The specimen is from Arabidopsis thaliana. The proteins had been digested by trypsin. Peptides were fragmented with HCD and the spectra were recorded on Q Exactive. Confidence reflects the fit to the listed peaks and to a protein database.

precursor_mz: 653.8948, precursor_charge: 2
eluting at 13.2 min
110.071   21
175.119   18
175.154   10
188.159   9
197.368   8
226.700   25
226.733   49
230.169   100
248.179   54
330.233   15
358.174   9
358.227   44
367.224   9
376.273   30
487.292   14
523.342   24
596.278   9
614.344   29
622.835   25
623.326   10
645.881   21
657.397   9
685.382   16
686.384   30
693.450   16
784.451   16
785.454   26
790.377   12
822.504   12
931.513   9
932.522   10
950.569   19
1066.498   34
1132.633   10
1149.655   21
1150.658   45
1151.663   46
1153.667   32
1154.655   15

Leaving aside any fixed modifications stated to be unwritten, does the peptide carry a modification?
Yes, it is modified: a TMT 6/10/11-plex tag on the N-terminus and a TMT 6/10/11-plex tag on K7.

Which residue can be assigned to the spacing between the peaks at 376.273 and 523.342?
Taking the difference yields 147.069, in agreement with phenylalanine (F), residue mass 147.068.

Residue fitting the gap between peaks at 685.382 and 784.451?
Gap of 99.069 observed, consistent with residue mass 99.068 for valine (V).

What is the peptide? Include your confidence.
[TMT6plex]-QQQAVFK[TMT6plex] - confident

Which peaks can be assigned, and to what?
230.169 [tag ion], 330.233 [a1], 358.227 [b1], 376.273 [y1], 523.342 [y2], 614.344 [b3], 685.382 [b4], 693.450 [y4], 784.451 [b5], 931.513 [b6], 932.522 [y6-NH3]

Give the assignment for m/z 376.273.
The identity of the m/z 376.273 peak is y1: the last residue (K), charge 1+.

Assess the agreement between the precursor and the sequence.
Taking 653.8978 as the calculated m/z, the error equals -4.6 ppm.

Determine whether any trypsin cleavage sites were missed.
Zero missed sites.